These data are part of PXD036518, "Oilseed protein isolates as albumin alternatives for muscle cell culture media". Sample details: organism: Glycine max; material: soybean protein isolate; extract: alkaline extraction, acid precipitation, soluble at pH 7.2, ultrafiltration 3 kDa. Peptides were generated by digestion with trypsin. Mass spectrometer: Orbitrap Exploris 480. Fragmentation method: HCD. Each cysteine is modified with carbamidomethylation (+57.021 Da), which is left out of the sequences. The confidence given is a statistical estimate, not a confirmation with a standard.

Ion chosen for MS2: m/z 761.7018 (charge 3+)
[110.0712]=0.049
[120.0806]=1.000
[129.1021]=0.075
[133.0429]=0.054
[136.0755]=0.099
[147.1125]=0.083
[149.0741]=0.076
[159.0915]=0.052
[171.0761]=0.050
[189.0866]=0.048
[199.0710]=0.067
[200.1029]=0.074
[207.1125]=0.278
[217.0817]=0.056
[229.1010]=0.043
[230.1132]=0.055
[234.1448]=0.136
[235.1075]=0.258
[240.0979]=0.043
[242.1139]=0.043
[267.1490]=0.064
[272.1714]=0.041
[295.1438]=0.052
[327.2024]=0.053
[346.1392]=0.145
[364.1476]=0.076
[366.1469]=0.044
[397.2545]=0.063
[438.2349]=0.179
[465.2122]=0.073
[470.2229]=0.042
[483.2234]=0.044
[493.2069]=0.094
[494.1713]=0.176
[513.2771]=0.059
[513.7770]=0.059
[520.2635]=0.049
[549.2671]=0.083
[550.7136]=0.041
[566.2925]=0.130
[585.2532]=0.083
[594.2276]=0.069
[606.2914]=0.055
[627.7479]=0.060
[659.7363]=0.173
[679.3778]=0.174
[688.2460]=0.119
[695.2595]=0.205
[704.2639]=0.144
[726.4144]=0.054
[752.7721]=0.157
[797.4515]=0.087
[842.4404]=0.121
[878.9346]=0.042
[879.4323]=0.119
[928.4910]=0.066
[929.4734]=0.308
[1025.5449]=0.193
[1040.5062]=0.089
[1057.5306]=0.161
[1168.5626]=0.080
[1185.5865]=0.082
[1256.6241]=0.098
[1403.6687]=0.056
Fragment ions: 147.1125 = y1, 234.1448 = y2, 438.2349 = y4, 566.2925 = y5, 679.3778 = y6, 842.4404 = y7, 929.4734 = y8, 1057.5306 = y9, 1185.5865 = y10, 1256.6241 = y11, 217.0817 = b2, 364.1476 = b3, 129.1021 = y1-H2O, 549.2671 = y5-NH3, 1040.5062 = y9-NH3, 520.2635 = y9-H2O++, 1168.5626 = y10-NH3, 199.0710 = b2-H2O, 346.1392 = b3-H2O, 493.2069 = b4-H2O, 606.2914 = b5-H2O, 189.0866 = a2, 200.1029 = internal QA, 207.1125 = internal SF-CO, 230.1132 = internal TQ, 235.1075 = internal SF, 267.1490 = internal FF-CO, 295.1438 = internal FF, 120.0806 = immonium F, 136.0755 = immonium Y
Suggested sequence: ESFFLSSTQAQQSYLQGFSK, 0.99
PTMs: none | Mass error: -0.9 ppm | Explained intensity: 61% | Bonds covered: 12 of 19 | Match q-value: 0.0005